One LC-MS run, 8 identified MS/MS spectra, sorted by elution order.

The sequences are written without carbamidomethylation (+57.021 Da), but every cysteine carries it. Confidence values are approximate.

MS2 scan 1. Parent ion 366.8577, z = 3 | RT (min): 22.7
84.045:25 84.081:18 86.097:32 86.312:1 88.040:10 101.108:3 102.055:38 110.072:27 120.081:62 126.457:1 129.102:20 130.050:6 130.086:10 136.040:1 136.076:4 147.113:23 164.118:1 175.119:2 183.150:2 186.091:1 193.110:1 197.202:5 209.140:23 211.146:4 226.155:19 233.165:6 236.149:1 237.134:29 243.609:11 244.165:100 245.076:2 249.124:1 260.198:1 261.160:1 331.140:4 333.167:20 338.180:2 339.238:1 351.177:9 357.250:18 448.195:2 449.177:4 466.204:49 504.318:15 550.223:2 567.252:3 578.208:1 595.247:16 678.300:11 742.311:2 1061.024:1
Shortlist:
#1 HVNDEFLPK, high
Chemical formula: C50H75N13O15
Bonds covered: 7 of 8
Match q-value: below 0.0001
Interpreted peaks:
84.045 25 immonium E-H2O
84.081 18 immonium K-NH3
86.097 32 immonium L/I
86.312 1 n/a
88.040 10 immonium D
101.108 3 immonium K
102.055 38 immonium E
110.072 27 immonium H
120.081 62 immonium F
126.457 1 n/a
129.102 20 y(1)-H2O
130.050 6 n/a
130.086 10 y(1)-NH3
136.040 1 n/a
136.076 4 n/a
147.113 23 y(1)
164.118 1 n/a
175.119 2 n/a
183.150 2 internal-LP-CO
186.091 1 n/a
193.110 1 n/a
197.202 5 n/a
209.140 23 a(2)
211.146 4 internal-LP
226.155 19 y(2)-H2O
233.165 6 internal-FL-CO
236.149 1 n/a
237.134 29 b(2)
243.609 11 n/a
244.165 100 y(2)
245.076 2 internal-DE
249.124 1 n/a
260.198 1 n/a
261.160 1 internal-FL
331.140 4 n/a
333.167 20 b(3)-H2O
338.180 2 n/a
339.238 1 y(3)-H2O
351.177 9 b(3)
357.250 18 y(3)
448.195 2 b(4)-H2O
449.177 4 b(4)-NH3
466.204 49 b(4)
504.318 15 y(4)
550.223 2 n/a
567.252 3 a(5)
578.208 1 n/a
595.247 16 b(5)
678.300 11 n/a
742.311 2 b(6)
1061.024 1 n/a

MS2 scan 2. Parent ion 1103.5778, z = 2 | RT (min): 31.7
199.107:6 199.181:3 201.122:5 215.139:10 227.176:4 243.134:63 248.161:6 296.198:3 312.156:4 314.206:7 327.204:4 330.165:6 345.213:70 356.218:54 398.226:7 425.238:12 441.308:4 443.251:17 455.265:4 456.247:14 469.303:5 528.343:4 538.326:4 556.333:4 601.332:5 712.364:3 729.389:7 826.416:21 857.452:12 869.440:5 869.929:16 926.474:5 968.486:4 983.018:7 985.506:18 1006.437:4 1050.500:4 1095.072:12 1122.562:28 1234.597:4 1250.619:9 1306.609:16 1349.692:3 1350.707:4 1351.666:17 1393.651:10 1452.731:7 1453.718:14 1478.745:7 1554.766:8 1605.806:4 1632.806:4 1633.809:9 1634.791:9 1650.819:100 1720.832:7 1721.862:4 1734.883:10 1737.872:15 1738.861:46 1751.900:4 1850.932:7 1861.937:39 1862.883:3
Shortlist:
#1 LELLSPTTTQHQQQQQPTK, high
Chemical formula: C94H156N28O33
Bonds covered: 14 of 18
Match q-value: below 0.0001
Interpreted peaks:
199.107 6 internal-PT
199.181 3 internal-LL-CO
201.122 5 internal-LS
215.139 10 a(2)
227.176 4 internal-LL
243.134 63 b(2)
248.161 6 y(2)
296.198 3 internal-LLS-H2O
312.156 4 n/a
314.206 7 internal-LLS
327.204 4 y(3)-H2O
330.165 6 n/a
345.213 70 y(3)
356.218 54 b(3)
398.226 7 n/a
425.238 12 n/a
441.308 4 a(4)
443.251 17 internal-ELLS
455.265 4 y(4)-H2O
456.247 14 y(4)-NH3
469.303 5 b(4)
528.343 4 a(5)
538.326 4 b(5)-H2O
556.333 4 b(5)
601.332 5 y(5)
712.364 3 y(6)-NH3
729.389 7 y(6)
826.416 21 n/a
857.452 12 y(7)
869.440 5 y(15)++
869.929 16 n/a
926.474 5 n/a
968.486 4 y(8)-NH3
983.018 7 n/a
985.506 18 y(8)
1006.437 4 n/a
1050.500 4 n/a
1095.072 12 precursor-NH3++
1122.562 28 y(9)
1234.597 4 n/a
1250.619 9 y(10)
1306.609 16 n/a
1349.692 3 b(12)
1350.707 4 b(12) isotope
1351.666 17 y(11)
1393.651 10 n/a
1452.731 7 y(12)
1453.718 14 n/a
1478.745 7 n/a
1554.766 8 n/a
1605.806 4 b(14)
1632.806 4 y(14)-H2O
1633.809 9 y(14)-NH3
1634.791 9 n/a
1650.819 100 y(14)
1720.832 7 y(15)-NH3
1721.862 4 n/a
1734.883 10 n/a
1737.872 15 y(15)
1738.861 46 n/a
1751.900 4 n/a
1850.932 7 y(16)
1861.937 39 b(16)
1862.883 3 n/a

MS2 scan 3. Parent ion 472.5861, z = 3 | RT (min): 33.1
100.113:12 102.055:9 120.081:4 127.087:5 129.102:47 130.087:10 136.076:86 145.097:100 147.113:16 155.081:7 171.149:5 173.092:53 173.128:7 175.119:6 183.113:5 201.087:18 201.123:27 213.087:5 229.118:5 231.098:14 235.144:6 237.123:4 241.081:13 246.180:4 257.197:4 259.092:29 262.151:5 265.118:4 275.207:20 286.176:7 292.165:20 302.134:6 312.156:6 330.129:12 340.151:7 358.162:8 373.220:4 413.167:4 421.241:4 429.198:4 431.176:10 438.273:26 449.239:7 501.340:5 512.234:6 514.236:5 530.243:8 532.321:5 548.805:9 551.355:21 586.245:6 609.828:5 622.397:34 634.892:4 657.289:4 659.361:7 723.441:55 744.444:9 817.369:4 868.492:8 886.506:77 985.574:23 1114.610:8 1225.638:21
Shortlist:
#1 TAEEVYTALYKK, high
Chemical formula: C65H102N14O21
Bonds covered: 10 of 11
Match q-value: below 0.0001
Interpreted peaks:
100.113 12 n/a
102.055 9 immonium E
120.081 4 n/a
127.087 5 n/a
129.102 47 y(1)-H2O
130.087 10 y(1)-NH3
136.076 86 immonium Y
145.097 100 a(2)
147.113 16 y(1)
155.081 7 b(2)-H2O
171.149 5 n/a
173.092 53 b(2)
173.128 7 n/a
175.119 6 n/a
183.113 5 n/a
201.087 18 internal-AE
201.123 27 internal-EV-CO
213.087 5 n/a
229.118 5 internal-EV
231.098 14 internal-EE-CO
235.144 6 n/a
237.123 4 internal-YT-CO
241.081 13 internal-EE-H2O
246.180 4 n/a
257.197 4 y(2)-H2O
259.092 29 internal-EE
262.151 5 n/a
265.118 4 internal-YT
275.207 20 y(2)
286.176 7 internal-TAL
292.165 20 internal-YK
302.134 6 b(3)
312.156 6 n/a
330.129 12 internal-AEE
340.151 7 internal-EEV-H2O
358.162 8 internal-EEV
373.220 4 n/a
413.167 4 b(4)-H2O
421.241 4 y(3)-NH3
429.198 4 internal-AEEV
431.176 10 b(4)
438.273 26 y(3)
449.239 7 internal-YTAL
501.340 5 n/a
512.234 6 b(5)-H2O
514.236 5 n/a
530.243 8 b(5)
532.321 5 n/a
548.805 9 y(9)-H2O++
551.355 21 y(4)
586.245 6 n/a
609.828 5 n/a
622.397 34 y(5)
634.892 4 n/a
657.289 4 n/a
659.361 7 n/a
723.441 55 y(6)
744.444 9 n/a
817.369 4 n/a
868.492 8 y(7)-H2O
886.506 77 y(7)
985.574 23 y(8)
1114.610 8 y(9)
1225.638 21 y(10)-H2O

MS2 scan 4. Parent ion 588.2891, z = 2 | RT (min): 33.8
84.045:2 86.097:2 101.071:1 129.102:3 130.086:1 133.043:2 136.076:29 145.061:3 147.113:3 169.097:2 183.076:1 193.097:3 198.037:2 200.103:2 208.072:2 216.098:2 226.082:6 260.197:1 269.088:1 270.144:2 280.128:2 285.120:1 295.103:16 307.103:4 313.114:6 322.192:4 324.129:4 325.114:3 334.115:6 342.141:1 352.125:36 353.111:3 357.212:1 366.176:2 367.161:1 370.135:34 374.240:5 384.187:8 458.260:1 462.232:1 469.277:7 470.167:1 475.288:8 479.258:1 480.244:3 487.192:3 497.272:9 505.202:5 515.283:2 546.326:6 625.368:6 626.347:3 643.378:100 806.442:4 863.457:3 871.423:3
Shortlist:
#1 [Gln->pyro-Glu]-QNSGYPATNLK, high
Chemical formula: C51H78N14O18
Bonds covered: 9 of 10
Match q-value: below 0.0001
Interpreted peaks:
84.045 2 a(1)
86.097 2 immonium L/I
101.071 1 immonium Q
129.102 3 y(1)-H2O
130.086 1 y(1)-NH3
133.043 2 n/a
136.076 29 immonium Y
145.061 3 internal-SG
147.113 3 y(1)
169.097 2 internal-PA
183.076 1 n/a
193.097 3 n/a
198.037 2 n/a
200.103 2 n/a
208.072 2 b(2)-H2O
216.098 2 internal-TN
226.082 6 b(2)
260.197 1 y(2)
269.088 1 n/a
270.144 2 internal-PAT
280.128 2 n/a
285.120 1 a(3)
295.103 16 b(3)-H2O
307.103 4 n/a
313.114 6 b(3)
322.192 4 y(6)++
324.129 4 n/a
325.114 3 n/a
334.115 6 n/a
342.141 1 a(4)
352.125 36 b(4)-H2O
353.111 3 b(4)-NH3
357.212 1 y(3)-NH3
366.176 2 n/a
367.161 1 n/a
370.135 34 b(4)
374.240 5 y(3)
384.187 8 internal-PATN
458.260 1 y(4)-NH3
462.232 1 n/a
469.277 7 n/a
470.167 1 n/a
475.288 8 y(4)
479.258 1 n/a
480.244 3 n/a
487.192 3 n/a
497.272 9 internal-PATNL
505.202 5 n/a
515.283 2 n/a
546.326 6 y(5)
625.368 6 y(6)-H2O
626.347 3 y(6)-NH3
643.378 100 y(6)
806.442 4 y(7)
863.457 3 y(8)
871.423 3 n/a

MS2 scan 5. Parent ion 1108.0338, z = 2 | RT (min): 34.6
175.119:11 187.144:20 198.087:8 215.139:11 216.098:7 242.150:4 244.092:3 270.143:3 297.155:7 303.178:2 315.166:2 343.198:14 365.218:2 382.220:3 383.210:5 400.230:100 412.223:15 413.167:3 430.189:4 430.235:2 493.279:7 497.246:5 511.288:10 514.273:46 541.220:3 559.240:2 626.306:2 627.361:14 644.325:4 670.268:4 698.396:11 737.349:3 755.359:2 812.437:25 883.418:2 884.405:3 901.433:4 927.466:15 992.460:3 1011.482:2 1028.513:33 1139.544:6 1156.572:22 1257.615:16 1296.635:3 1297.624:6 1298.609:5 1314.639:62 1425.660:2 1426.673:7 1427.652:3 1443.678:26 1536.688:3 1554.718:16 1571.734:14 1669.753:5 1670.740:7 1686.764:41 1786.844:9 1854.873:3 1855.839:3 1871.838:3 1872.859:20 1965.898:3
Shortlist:
#1 TIQSVDQEGTQTDNALNPQR, high
Chemical formula: C89H147N29O37
Bonds covered: 18 of 19
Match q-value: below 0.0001
Interpreted peaks:
175.119 11 y(1)
187.144 20 a(2)
198.087 8 internal-QS-H2O
215.139 11 b(2)
216.098 7 internal-QS
242.150 4 internal-IQ
244.092 3 internal-DQ
270.143 3 n/a
297.155 7 internal-QSV-H2O
303.178 2 y(2)
315.166 2 internal-QSV
343.198 14 b(3)
365.218 2 n/a
382.220 3 y(3)-H2O
383.210 5 n/a
400.230 100 y(3)
412.223 15 b(4)-H2O
413.167 3 n/a
430.189 4 n/a
430.235 2 b(4)
493.279 7 n/a
497.246 5 y(4)-NH3
511.288 10 b(5)-H2O
514.273 46 y(4)
541.220 3 n/a
559.240 2 n/a
626.306 2 b(6)-H2O
627.361 14 y(5)
644.325 4 b(6)
670.268 4 n/a
698.396 11 y(6)
737.349 3 n/a
755.359 2 b(7)-NH3
812.437 25 y(7)
883.418 2 b(8)-H2O
884.405 3 b(8)-NH3
901.433 4 b(8)
927.466 15 y(8)
992.460 3 y(18)-NH3++
1011.482 2 y(9)-NH3
1028.513 33 y(9)
1139.544 6 y(10)-NH3
1156.572 22 y(10)
1257.615 16 y(11)
1296.635 3 y(12)-H2O
1297.624 6 y(12)-NH3
1298.609 5 n/a
1314.639 62 y(12)
1425.660 2 y(13)-H2O
1426.673 7 y(13)-NH3
1427.652 3 n/a
1443.678 26 y(13)
1536.688 3 n/a
1554.718 16 y(14)-NH3
1571.734 14 y(14)
1669.753 5 y(15)-NH3
1670.740 7 n/a
1686.764 41 y(15)
1786.844 9 n/a
1854.873 3 y(17)-H2O
1855.839 3 y(17)-NH3
1871.838 3 n/a
1872.859 20 y(17)
1965.898 3 n/a

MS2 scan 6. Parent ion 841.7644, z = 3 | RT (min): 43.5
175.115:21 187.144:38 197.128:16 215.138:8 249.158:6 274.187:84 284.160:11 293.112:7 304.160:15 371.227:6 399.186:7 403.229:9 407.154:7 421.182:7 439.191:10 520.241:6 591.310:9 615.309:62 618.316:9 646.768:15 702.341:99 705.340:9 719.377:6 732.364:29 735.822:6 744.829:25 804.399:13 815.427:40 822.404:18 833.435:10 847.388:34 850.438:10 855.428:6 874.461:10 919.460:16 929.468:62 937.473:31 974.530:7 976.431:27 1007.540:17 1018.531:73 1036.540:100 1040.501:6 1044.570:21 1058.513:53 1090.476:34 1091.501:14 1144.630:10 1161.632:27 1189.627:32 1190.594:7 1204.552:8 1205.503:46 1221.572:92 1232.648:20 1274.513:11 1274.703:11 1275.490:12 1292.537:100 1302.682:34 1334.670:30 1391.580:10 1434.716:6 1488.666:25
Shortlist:
#1 KLEGYNKQEVIYENLSPEDVR, high
Chemical formula: C111H175N29O38
Bonds covered: 10 of 20
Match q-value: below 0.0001
Interpreted peaks:
175.115 21 n/a
187.144 38 n/a
197.128 16 n/a
215.138 8 n/a
249.158 6 n/a
274.187 84 y(2)
284.160 11 n/a
293.112 7 n/a
304.160 15 n/a
371.227 6 b(3)
399.186 7 n/a
403.229 9 n/a
407.154 7 internal-YEN
421.182 7 n/a
439.191 10 n/a
520.241 6 internal-IYEN
591.310 9 b(5)
615.309 62 y(5)
618.316 9 n/a
646.768 15 n/a
702.341 99 y(6)
705.340 9 n/a
719.377 6 n/a
732.364 29 n/a
735.822 6 n/a
744.829 25 n/a
804.399 13 n/a
815.427 40 y(7)
822.404 18 n/a
833.435 10 n/a
847.388 34 n/a
850.438 10 n/a
855.428 6 n/a
874.461 10 n/a
919.460 16 n/a
929.468 62 y(8)
937.473 31 n/a
974.530 7 n/a
976.431 27 n/a
1007.540 17 n/a
1018.531 73 n/a
1036.540 100 n/a
1040.501 6 y(9)-H2O
1044.570 21 n/a
1058.513 53 y(9)
1090.476 34 n/a
1091.501 14 n/a
1144.630 10 n/a
1161.632 27 a(10)
1189.627 32 b(10)
1190.594 7 n/a
1204.552 8 y(10)-NH3
1205.503 46 n/a
1221.572 92 y(10)
1232.648 20 n/a
1274.513 11 n/a
1274.703 11 n/a
1275.490 12 n/a
1292.537 100 n/a
1302.682 34 n/a
1334.670 30 y(11)
1391.580 10 n/a
1434.716 6 n/a
1488.666 25 n/a
Further peaks fit a co-eluting peptide: TIGNLVHDSVPVSNNEDNNTVER (3+), giving 215.138 b(2); 304.160 y(2); 403.229 y(3); 618.316 y(5); 732.364 y(6); 847.388 y(7); 850.438 b(8); 937.473 b(9); 976.431 y(8); 1036.540 b(10); 1090.476 y(9)

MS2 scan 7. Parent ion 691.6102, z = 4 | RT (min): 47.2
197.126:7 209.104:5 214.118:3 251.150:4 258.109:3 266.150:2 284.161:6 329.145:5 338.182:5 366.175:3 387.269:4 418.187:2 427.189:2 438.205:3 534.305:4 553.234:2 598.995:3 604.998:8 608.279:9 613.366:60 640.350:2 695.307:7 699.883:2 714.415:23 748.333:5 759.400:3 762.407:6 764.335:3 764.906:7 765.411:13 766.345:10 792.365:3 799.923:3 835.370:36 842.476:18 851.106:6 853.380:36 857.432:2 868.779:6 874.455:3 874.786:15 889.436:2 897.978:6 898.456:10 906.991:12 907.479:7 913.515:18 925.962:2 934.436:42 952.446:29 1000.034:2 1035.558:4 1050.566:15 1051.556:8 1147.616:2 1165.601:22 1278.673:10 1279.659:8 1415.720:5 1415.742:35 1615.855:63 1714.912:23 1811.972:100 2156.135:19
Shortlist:
#1 AAADAAHSASVPVSLHLDHAQTPELVR, high
Chemical formula: C119H191N37O39
Bonds covered: 20 of 26
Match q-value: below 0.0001
Interpreted peaks:
197.126 7 n/a
209.104 5 internal-AH
214.118 3 b(3)
251.150 4 internal-LH
258.109 3 internal-AAD
266.150 2 internal-SVP-H2O
284.161 6 internal-SVP
329.145 5 b(4)
338.182 5 internal-SLH
366.175 3 internal-HLD
387.269 4 y(3)
418.187 2 b(10)-H2O++
427.189 2 b(10)++
438.205 3 n/a
534.305 4 internal-PVSLH
553.234 2 n/a
598.995 3 n/a
604.998 8 n/a
608.279 9 b(7)
613.366 60 y(5)
640.350 2 n/a
695.307 7 b(8)
699.883 2 n/a
714.415 23 y(6)
748.333 5 b(9)-H2O
759.400 3 n/a
762.407 6 n/a
764.335 3 n/a
764.906 7 y(13)++
765.411 13 n/a
766.345 10 b(9)
792.365 3 n/a
799.923 3 b(17)++
835.370 36 b(10)-H2O
842.476 18 y(7)
851.106 6 n/a
853.380 36 b(10)
857.432 2 b(18)++
868.779 6 n/a
874.455 3 y(25)+++
874.786 15 n/a
889.436 2 n/a
897.978 6 y(16)-NH3++
898.456 10 n/a
906.991 12 n/a
907.479 7 n/a
913.515 18 y(8)
925.962 2 b(19)++
934.436 42 b(11)-H2O
952.446 29 b(11)
1000.034 2 n/a
1035.558 4 n/a
1050.566 15 y(9)
1051.556 8 n/a
1147.616 2 n/a
1165.601 22 y(10)
1278.673 10 y(11)
1279.659 8 n/a
1415.720 5 n/a
1415.742 35 y(12)
1615.855 63 y(14)
1714.912 23 y(15)
1811.972 100 y(16)
2156.135 19 y(20)

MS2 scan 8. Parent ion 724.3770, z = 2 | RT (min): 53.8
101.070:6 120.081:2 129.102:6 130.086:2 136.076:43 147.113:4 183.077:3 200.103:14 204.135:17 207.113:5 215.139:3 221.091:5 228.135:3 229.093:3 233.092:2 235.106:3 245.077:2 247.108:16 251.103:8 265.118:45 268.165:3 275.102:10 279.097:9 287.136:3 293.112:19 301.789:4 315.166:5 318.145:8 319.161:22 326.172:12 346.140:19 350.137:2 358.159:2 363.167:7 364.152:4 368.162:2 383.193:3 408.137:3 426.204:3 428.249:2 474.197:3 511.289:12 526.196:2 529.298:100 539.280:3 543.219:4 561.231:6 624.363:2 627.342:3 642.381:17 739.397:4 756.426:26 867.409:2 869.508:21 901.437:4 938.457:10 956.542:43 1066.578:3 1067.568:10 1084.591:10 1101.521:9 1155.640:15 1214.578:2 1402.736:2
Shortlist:
#1 EYAQSLNLPIDGK, high
Chemical formula: C64H102N16O22
Bonds covered: 10 of 12
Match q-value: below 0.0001
Interpreted peaks:
101.070 6 immonium Q
120.081 2 n/a
129.102 6 y(1)-H2O
130.086 2 y(1)-NH3
136.076 43 immonium Y
147.113 4 y(1)
183.077 3 n/a
200.103 14 internal-AQ
204.135 17 y(2)
207.113 5 internal-YA-CO
215.139 3 n/a
221.091 5 n/a
228.135 3 internal-LN
229.093 3 n/a
233.092 2 n/a
235.106 3 internal-YA
245.077 2 n/a
247.108 16 n/a
251.103 8 n/a
265.118 45 a(2)
268.165 3 n/a
275.102 10 b(2)-H2O
279.097 9 n/a
287.136 3 internal-AQS
293.112 19 b(2)
301.789 4 n/a
315.166 5 internal-SLN
318.145 8 n/a
319.161 22 y(3)
326.172 12 internal-PID
346.140 19 b(3)-H2O
350.137 2 n/a
358.159 2 n/a
363.167 7 internal-YAQ
364.152 4 b(3)
368.162 2 n/a
383.193 3 internal-PIDG
408.137 3 n/a
426.204 3 n/a
428.249 2 internal-SLNL
474.197 3 b(4)-H2O
511.289 12 y(5)-H2O
526.196 2 n/a
529.298 100 y(5)
539.280 3 n/a
543.219 4 n/a
561.231 6 b(5)-H2O
624.363 2 n/a
627.342 3 n/a
642.381 17 y(6)
739.397 4 y(7)-NH3
756.426 26 y(7)
867.409 2 n/a
869.508 21 y(8)
901.437 4 b(8)-H2O
938.457 10 n/a
956.542 43 y(9)
1066.578 3 n/a
1067.568 10 y(10)-NH3
1084.591 10 y(10)
1101.521 9 n/a
1155.640 15 y(11)
1214.578 2 n/a
1402.736 2 n/a

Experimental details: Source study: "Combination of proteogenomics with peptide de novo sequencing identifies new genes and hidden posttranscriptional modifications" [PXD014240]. The sample material stems from Sordaria macrospora. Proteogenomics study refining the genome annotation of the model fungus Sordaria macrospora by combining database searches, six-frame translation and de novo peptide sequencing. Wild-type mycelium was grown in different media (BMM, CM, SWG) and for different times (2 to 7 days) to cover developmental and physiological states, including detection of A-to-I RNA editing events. Sample details: strain: R19027 (wild type); genotype: wild type; genome: PRJNA391581; material: mycelium; time: 7 days; medium: BMM liquid medium; method: trypsin digestion, pH 8. Peptides were generated by digestion with trypsin.